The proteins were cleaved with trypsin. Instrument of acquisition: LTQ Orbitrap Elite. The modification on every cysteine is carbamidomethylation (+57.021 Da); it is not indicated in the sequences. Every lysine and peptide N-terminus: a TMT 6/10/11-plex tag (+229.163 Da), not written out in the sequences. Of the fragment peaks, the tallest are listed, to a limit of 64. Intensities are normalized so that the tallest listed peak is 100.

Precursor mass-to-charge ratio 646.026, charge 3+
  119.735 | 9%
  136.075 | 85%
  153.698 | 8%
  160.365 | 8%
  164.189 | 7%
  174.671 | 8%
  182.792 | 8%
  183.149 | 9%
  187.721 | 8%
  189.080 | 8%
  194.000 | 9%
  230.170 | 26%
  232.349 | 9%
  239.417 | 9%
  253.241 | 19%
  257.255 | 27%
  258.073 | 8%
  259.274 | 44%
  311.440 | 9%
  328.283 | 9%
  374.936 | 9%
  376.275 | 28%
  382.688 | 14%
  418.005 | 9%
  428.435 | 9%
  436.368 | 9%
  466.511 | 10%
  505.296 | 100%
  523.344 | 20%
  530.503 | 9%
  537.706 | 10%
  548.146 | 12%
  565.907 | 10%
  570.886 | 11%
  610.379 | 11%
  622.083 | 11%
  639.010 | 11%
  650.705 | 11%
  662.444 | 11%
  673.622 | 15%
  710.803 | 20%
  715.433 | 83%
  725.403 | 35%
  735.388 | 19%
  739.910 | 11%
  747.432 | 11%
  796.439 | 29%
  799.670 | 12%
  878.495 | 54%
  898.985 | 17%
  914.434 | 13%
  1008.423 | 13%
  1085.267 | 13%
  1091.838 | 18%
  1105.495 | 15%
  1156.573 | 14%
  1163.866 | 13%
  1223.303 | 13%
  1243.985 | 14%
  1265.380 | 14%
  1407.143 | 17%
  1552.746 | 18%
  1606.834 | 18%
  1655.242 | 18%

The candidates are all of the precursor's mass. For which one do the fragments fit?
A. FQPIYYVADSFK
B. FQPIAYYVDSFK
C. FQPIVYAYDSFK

Candidate A: FQPIYYVADSFK. Matched b and y ion counts: 8 for A, 6 for B and 6 for C.

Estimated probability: 0.99
Labelled peaks: Y immonium 136.075, intact tag 230.170, y1 376.275, b2 505.296, y2 523.344, y3 610.379, b4 715.433, y4 725.403, y5 796.439, b5 878.495